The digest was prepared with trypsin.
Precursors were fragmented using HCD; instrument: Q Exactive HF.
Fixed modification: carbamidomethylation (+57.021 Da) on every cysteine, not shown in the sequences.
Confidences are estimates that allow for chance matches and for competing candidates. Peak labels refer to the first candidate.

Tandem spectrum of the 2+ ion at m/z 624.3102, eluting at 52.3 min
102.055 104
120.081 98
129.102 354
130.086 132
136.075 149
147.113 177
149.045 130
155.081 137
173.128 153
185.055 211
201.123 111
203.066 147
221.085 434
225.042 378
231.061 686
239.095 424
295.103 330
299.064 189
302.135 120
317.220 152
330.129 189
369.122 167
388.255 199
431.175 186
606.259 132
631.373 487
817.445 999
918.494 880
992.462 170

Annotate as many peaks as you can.
102.06	imm. E
129.10	y1-H2O
130.09	y1-NH3
147.11	y1
173.13	VT-CO internal
201.12	VT internal
203.07	a2
231.06	b2
302.14	a3
317.22	y3
330.13	b3
388.26	y4
431.18	b4
631.37	y7
817.45	y9
918.49	y10

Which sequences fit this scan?
DDVTGEATAAGLK, firm, 99%

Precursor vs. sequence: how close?
With a calculated m/z of 624.3093, the error comes to +1.4 ppm.

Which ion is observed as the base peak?
At m/z 817.445: y9, corresponding to the last 9 residues (GEATAAGLK), charge 1+.

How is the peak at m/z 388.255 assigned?
mz=388.255; ion=y4; description=the last 4 residues (AGLK), charge 1+

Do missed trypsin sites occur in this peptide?
None present.